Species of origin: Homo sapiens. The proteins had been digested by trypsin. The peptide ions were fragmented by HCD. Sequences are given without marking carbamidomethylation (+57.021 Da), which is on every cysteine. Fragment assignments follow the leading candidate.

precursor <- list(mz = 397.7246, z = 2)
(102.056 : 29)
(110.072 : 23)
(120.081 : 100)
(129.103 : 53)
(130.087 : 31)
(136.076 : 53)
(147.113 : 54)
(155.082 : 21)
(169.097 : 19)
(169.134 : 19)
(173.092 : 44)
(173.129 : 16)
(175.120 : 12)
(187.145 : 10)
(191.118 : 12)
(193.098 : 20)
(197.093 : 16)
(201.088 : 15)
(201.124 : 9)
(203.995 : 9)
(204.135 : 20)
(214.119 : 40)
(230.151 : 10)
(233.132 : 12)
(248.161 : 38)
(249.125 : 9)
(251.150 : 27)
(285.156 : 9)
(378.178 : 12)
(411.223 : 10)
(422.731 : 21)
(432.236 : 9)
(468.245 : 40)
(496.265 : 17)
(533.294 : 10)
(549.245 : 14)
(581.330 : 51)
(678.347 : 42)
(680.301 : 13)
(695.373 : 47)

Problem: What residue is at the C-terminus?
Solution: Residue: lysine (K).

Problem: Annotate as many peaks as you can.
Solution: 147.11 = y1 +K, 248.16 = y2 +T, 411.22 = y3 +Y, 468.25 = y4 +G, 581.33 = y5 +L, 695.37 = y6 +N, 214.12 = b2 +VN, 129.10 = y1-H2O, 130.09 = y1-NH3, 230.15 = y2-H2O, 678.35 = y6-NH3, 197.09 = b2-NH3, 285.16 = int(NLG), 136.08 = immonium Y

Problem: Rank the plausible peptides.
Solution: VNLGYTK, confident

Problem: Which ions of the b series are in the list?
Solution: b2.

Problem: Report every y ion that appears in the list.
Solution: y1, y2, y3, y4, y5 and y6.